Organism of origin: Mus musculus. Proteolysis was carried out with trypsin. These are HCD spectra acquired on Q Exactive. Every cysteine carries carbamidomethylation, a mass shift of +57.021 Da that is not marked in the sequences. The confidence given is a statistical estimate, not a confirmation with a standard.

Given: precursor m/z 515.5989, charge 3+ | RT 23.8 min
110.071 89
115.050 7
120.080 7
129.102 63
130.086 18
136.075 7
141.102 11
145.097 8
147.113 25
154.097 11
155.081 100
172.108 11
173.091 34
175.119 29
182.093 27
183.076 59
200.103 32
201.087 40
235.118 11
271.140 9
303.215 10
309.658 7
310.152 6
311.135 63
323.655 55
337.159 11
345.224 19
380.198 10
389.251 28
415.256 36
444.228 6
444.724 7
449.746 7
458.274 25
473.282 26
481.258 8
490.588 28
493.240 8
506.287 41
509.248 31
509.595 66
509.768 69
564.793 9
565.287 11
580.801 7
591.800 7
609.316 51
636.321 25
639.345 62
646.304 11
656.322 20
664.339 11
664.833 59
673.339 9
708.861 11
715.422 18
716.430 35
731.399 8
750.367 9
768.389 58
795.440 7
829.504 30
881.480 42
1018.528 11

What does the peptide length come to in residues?
12 residues in total.

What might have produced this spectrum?
QAQAQHLESYK[+114.0429]K
Probability correct: 0.99

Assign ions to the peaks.
y1+ 147.113
y2+ 389.251
y4+ 639.345
y5+ 768.389
y6+ 881.480
y7+ 1018.528
y7++ 509.768
y9++ 609.316
y10++ 673.339
y11++ 708.861
b2+ 200.103
y1-H2O+ 129.102
y1-NH3+ 130.086
y5-H2O+ 750.367
y8-H2O++ 564.793
y8-NH3++ 565.287
y10-H2O++ 664.339
y10-NH3++ 664.833
b2-H2O+ 182.093
b2-NH3+ 183.076
b3-H2O+ 310.152
b3-NH3+ 311.135
b5-H2O+ 509.248
b6-H2O+ 646.304
b6-H2O++ 323.655
b7-H2O++ 380.198
b8-H2O++ 444.724
a2+ 172.108
precursor-H2O+++ 509.595
internal AQA 271.140
internal AQH 337.159
internal SYK[+114.0429] 493.240
immonium H 110.071
immonium Y 136.075